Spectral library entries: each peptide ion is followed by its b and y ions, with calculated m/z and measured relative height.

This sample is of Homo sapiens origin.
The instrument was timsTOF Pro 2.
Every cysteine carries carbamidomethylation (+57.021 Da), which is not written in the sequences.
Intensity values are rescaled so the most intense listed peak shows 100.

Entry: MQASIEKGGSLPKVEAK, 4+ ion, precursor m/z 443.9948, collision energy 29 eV
260.106[24] b(2)
347.193[100] y(3)
423.213[12] b(8)²⁺
446.261[67] y(4)
493.287[66] y(10)²⁺
557.335[33] y(11)²⁺
574.356[57] y(5)
621.856[16] y(12)²⁺
671.409[79] y(6)
778.411[30] b(15)²⁺
821.462[16] y(16)²⁺
985.568[57] y(10)
1113.663[33] y(11)

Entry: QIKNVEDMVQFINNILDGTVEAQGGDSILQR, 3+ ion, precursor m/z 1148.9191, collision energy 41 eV
416.262[52] y(3)
529.346[81] y(4)
616.378[36] y(5)
715.865[75] y(14)²⁺
731.405[33] y(6)
788.426[32] y(7)
837.419[16] b(14)²⁺
845.448[33] y(8)
958.466[14] b(8)
1044.543[16] y(10)
1057.048[72] y(20)²⁺
1057.535[16] b(9)
1087.052[32] b(19)²⁺
1130.582[35] y(21)²⁺
1136.586[57] b(20)²⁺
1173.586[94] y(11)
1201.107[97] b(21)²⁺
1244.146[100] y(23)²⁺
1272.654[33] y(12)
1300.655[30] b(23)²⁺
1329.166[61] b(24)²⁺
1332.662[35] b(11)
1367.179[87] y(25)²⁺
1415.190[33] b(26)²⁺
1430.723[14] y(14)
1431.701[16] y(26)²⁺
1445.746[64] b(12)
1658.834[38] y(16)
1658.846[68] y(30)²⁺

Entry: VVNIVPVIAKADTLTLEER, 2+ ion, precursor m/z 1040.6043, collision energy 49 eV
313.187[45] b(3)
426.271[66] b(4)
525.340[86] b(5)
834.545[100] b(8)
1047.532[17] y(9)
1458.816[21] y(13)
1555.869[95] y(14)

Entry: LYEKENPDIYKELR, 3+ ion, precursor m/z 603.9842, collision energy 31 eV
277.155[22] b(2)
288.203[50] y(2)
389.193[12] b(6)²⁺
411.248[31] y(6)²⁺
417.246[58] y(3)
437.719[100] b(7)²⁺
495.232[62] b(8)²⁺
517.287[50] y(8)²⁺
545.341[26] y(4)
697.354[62] b(11)²⁺
702.878[46] y(11)²⁺
708.404[24] y(5)
767.399[56] y(12)²⁺
777.378[45] b(6)
821.488[38] y(6)
848.931[10] y(13)²⁺
936.515[22] y(7)
989.457[11] b(8)
1033.568[71] y(8)
1147.611[11] y(9)
1276.653[32] y(10)

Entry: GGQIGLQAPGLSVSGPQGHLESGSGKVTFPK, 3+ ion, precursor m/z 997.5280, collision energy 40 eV
243.109[50] b(3)
244.166[20] y(2)
356.193[26] b(4)
391.234[7] y(3)
413.214[16] b(5)
492.282[36] y(4)
526.298[52] b(6)
591.350[9] y(5)
654.357[33] b(7)
725.394[53] b(8)
822.447[7] b(9)
834.939[37] y(16)²⁺
863.450[36] y(17)²⁺
879.468[21] b(10)
906.966[35] y(18)²⁺
992.516[30] b(21)²⁺
992.552[9] b(11)
1000.016[38] y(20)²⁺
1079.584[15] b(12)
1108.059[19] b(24)²⁺
1133.595[100] y(23)²⁺
1136.595[40] y(11)
1169.114[34] y(24)²⁺
1233.143[23] y(25)²⁺
1249.679[44] y(12)
1265.685[8] b(14)
1289.685[18] y(26)²⁺
1318.196[36] y(27)²⁺
1374.209[7] b(29)²⁺
1374.738[24] y(28)²⁺

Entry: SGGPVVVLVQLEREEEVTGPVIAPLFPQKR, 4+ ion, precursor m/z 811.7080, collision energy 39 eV
299.135[100] b(4)
303.214[11] y(2)
394.742[40] y(6)²⁺
398.203[43] b(5)
443.269[92] y(7)²⁺
478.787[32] y(8)²⁺
497.272[36] b(6)
528.325[11] y(4)
535.329[39] y(9)²⁺
596.340[52] b(7)
661.901[39] y(12)²⁺
675.394[28] y(5)
709.424[23] b(8)
712.425[47] y(13)²⁺
788.478[11] y(6)
808.493[35] b(9)
885.531[46] y(7)
956.568[11] y(8)
961.515[21] b(18)²⁺
1038.552[11] b(20)²⁺
1069.652[45] y(9)
1265.773[23] y(11)
1268.200[11] y(22)²⁺
1324.742[11] y(23)²⁺

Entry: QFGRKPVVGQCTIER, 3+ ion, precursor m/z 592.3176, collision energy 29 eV
432.206[24] y(7)²⁺
489.257[100] b(4)
518.293[36] y(4)
678.324[59] y(5)
750.409[43] y(13)²⁺
806.383[24] y(6)
863.404[25] y(7)

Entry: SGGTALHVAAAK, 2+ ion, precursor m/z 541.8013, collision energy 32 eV
202.082[12] b(3)
218.150[4] y(2)
289.187[26] y(3)
303.130[44] b(4)
360.224[42] y(4)
374.167[4] b(5)
459.293[35] y(5)
487.251[24] b(6)
596.352[100] y(6)
624.310[51] b(7)
709.436[27] y(7)
723.378[22] b(8)
780.473[18] y(8)
794.416[17] b(9)
865.453[25] b(10)
881.520[8] y(9)
936.490[23] b(11)
938.542[14] y(10)
995.563[4] y(11)

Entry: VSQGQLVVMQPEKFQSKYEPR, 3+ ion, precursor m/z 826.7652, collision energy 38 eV
272.172[56] y(2)
315.166[26] b(3)
454.235[100] y(7)²⁺
500.246[63] b(5)
564.278[40] y(4)
591.817[53] y(9)²⁺
613.330[34] b(6)
704.865[41] y(11)²⁺
712.399[41] b(7)
768.894[22] y(12)²⁺
779.405[37] y(6)
811.467[50] b(8)
834.414[10] y(13)²⁺
850.445[43] b(15)²⁺
883.948[97] y(14)²⁺
907.463[21] y(7)
933.483[56] y(15)²⁺
942.508[9] b(9)
990.025[47] y(16)²⁺
1054.054[43] y(17)²⁺
1054.532[9] y(8)
1082.565[44] y(18)²⁺
1146.594[41] y(19)²⁺
1167.619[22] b(11)
1182.627[9] y(9)
1190.110[47] y(20)²⁺
1311.669[9] y(10)
1408.722[51] y(11)
1536.781[22] y(12)
1667.821[25] y(13)